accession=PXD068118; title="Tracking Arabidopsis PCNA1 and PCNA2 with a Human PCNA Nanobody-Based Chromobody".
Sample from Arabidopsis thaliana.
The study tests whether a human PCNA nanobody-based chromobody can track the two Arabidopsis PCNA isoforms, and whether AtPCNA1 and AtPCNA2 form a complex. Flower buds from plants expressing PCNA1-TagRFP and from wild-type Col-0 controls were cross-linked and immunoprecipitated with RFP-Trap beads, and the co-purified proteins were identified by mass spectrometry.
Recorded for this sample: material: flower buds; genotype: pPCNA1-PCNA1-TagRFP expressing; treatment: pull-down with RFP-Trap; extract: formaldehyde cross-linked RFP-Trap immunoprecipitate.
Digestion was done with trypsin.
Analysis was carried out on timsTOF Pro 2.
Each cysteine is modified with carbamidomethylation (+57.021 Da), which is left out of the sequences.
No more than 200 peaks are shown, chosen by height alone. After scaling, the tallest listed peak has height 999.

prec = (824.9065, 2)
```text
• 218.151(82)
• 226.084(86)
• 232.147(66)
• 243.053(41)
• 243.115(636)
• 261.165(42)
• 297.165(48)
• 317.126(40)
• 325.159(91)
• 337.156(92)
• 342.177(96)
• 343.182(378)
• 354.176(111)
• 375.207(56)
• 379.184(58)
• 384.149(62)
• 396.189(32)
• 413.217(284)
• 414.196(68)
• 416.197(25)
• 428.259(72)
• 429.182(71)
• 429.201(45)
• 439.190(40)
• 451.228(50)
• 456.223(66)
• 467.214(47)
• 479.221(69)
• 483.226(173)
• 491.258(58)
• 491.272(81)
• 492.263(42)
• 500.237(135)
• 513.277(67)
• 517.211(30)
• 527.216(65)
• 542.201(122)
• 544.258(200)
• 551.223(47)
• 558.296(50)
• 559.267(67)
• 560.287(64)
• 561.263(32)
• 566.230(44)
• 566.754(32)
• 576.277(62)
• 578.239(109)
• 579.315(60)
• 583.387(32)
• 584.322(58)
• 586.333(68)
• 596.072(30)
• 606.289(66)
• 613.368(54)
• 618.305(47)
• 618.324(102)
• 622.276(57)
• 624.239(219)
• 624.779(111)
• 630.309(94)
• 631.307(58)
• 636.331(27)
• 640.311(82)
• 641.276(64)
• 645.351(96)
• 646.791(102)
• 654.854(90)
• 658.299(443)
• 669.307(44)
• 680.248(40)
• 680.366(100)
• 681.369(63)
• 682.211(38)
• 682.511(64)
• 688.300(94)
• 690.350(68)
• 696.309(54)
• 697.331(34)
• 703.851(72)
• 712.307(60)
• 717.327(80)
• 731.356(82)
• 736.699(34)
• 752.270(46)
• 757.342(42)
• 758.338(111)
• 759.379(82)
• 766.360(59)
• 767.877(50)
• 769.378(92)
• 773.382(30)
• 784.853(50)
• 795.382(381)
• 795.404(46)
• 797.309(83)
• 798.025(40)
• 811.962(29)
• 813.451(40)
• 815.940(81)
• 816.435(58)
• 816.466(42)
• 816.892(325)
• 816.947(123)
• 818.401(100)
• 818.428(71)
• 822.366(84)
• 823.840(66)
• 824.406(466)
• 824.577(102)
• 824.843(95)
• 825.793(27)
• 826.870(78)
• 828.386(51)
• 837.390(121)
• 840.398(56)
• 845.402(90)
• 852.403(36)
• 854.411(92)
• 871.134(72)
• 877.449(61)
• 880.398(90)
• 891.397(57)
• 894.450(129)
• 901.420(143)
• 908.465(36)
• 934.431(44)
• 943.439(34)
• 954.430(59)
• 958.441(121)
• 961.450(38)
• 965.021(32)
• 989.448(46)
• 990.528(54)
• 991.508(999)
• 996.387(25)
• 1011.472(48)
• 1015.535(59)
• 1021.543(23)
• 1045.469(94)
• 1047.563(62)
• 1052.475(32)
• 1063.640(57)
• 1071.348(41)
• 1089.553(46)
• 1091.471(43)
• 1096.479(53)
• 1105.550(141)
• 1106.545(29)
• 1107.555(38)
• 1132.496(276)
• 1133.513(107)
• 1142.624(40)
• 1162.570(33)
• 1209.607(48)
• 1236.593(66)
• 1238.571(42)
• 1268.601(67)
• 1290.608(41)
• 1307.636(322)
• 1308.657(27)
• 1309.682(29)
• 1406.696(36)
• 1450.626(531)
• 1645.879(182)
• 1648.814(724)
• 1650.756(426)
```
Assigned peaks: y2 = 218.151, y5 = 579.315, y6 = 680.366, y7 = 795.382, y8 = 894.450, y9 = 991.508, y10 = 1105.550, y11 = 1236.593, y12 = 1307.636, y13 = 1406.696, y13(2+) = 703.851, y14(2+) = 767.877, b3 = 342.177, b4 = 413.217, b5 = 544.258, b6 = 658.299, b8 = 854.411, y12-17 = 1290.608, y14-17(2+) = 759.379, b2-17 = 226.084, b4-17 = 396.189, b6-17 = 641.276, b8-17 = 837.390, b10-18 = 1052.475, AMN internal = 317.126, VAMN internal = 416.197, y6 13C = 681.369, y10 13C = 1106.545, y10 13C2 = 1107.555
Candidate sequences:
1. NQVAMNPVN[Deamidated]TVFDAK	0.98
Mods: deamidation on N9
Chemical formula: C71H113N19O24S
Calculated mass: 1647.7927 Da
Bonds covered: 11 of 14
Precursor neutral mass: 1647.798 Da